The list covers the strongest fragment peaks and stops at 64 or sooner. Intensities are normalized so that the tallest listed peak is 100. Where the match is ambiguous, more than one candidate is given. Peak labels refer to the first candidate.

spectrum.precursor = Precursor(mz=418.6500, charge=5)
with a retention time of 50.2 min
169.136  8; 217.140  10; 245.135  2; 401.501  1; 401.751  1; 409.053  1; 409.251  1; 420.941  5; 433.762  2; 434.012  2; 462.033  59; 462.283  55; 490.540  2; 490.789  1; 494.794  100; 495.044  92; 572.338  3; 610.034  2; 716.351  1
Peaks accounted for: 217.140 = a2; 245.135 = b2; 420.941 = y10^3; 572.338 = b14^3; 610.034 = b15^3
Interpretation: IMIERGELFLRRISLSR
Match confidence: 90%
Not ruled out: none
Modified residues: none
Molecular formula: C92H161N29O24S
Calculated mass: 2088.1990 Da
Error: +7.0 ppm
Taxon: Homo sapiens
Order not fixed by the main ion series: I1-M2, I3-E7, L8-S14, S16-R17

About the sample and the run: The sample was taken from Homo sapiens. The digest was prepared with trypsin. MS/MS fragmentation: HCD.